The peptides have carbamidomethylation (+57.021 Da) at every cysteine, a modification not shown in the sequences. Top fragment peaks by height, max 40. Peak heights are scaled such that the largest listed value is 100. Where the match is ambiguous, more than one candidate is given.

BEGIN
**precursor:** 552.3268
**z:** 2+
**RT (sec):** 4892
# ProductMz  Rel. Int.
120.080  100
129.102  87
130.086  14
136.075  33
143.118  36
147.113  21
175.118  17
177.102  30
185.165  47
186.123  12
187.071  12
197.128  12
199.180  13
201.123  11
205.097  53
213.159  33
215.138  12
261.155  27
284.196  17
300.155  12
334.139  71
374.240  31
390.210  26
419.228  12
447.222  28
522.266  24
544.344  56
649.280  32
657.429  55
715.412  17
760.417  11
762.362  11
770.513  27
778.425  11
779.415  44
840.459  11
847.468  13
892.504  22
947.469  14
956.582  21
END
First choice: FGEIIGILNK (prob. 99%)
PTMs: none | Elemental formula: C52H86N12O14 | Theoretical neutral mass: 1102.6386 Da | Bond coverage: 8 of 9
Labelled peaks:
m/z 120.080: immonium F
m/z 129.102: y1-H2O
m/z 130.086: y1-NH3
m/z 147.113: y1
m/z 177.102: a2
m/z 187.071: int GE
m/z 205.097: b2
m/z 261.155: y2
m/z 284.196: int IIG
m/z 300.155: int GEI
m/z 334.139: b3
m/z 374.240: y3
m/z 419.228: a4
m/z 447.222: b4
m/z 544.344: y5
m/z 657.429: y6
m/z 770.513: y7
m/z 956.582: y9

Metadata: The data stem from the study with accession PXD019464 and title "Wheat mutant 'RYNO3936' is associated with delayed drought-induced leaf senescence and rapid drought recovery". The biological source of the sample is Triticum aestivum. Recorded for this sample: material: leaf. Digestion of the proteins employed trypsin. Acquisition was done on Orbitrap Fusion.